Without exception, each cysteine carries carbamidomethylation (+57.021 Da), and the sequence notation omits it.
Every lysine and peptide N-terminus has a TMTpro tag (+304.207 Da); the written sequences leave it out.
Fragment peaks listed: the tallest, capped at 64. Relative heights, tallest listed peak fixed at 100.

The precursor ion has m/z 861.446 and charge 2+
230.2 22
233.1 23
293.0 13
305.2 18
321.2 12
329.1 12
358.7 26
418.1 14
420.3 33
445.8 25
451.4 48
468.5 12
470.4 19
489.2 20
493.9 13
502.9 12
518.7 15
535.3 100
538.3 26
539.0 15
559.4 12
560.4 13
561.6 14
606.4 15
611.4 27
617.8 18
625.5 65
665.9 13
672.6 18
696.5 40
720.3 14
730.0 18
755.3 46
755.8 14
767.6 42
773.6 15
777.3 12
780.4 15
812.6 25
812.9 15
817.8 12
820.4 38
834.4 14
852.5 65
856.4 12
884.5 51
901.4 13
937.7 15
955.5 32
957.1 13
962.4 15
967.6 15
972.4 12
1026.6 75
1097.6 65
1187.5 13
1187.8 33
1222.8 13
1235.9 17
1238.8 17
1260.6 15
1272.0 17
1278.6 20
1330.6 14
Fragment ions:
- y(1) +K, 451.4
- y(2) +S, 538.3
- y(3) +S, 625.5
- y(4) +A, 696.5
- y(5) +A, 767.6
- y(7) +EA, 967.6
- y(9) +GY, 1187.8
- b(1) +D, 420.3
- b(2) +D, 535.3
- b(4) +GY, 755.3
- b(5) +E, 884.5
- b(6) +A, 955.5
- b(7) +A, 1026.6
- b(8) +A, 1097.6
- a(5), 856.4
- precursor-H2O(2+), 852.5
Suggested sequence: DDGYEAAASSK
How sure: 99%
PTMs: only the fixed ones | Chemical formula: C61[13C]14H118N14[15N]4O27 | Theoretical neutral mass: 1720.8765 Da | Bond coverage: 9 of 10 | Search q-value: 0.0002 | Protein's organism: Homo sapiens | Measured neutral mass: 1720.877 Da

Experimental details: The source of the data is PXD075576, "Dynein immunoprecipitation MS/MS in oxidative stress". The sample under study is from Homo sapiens. The proteins underwent trypsin digestion. Spectra from Orbitrap Eclipse, fragmentation method HCD. Expect fragment mass errors of up to 0.5 m/z.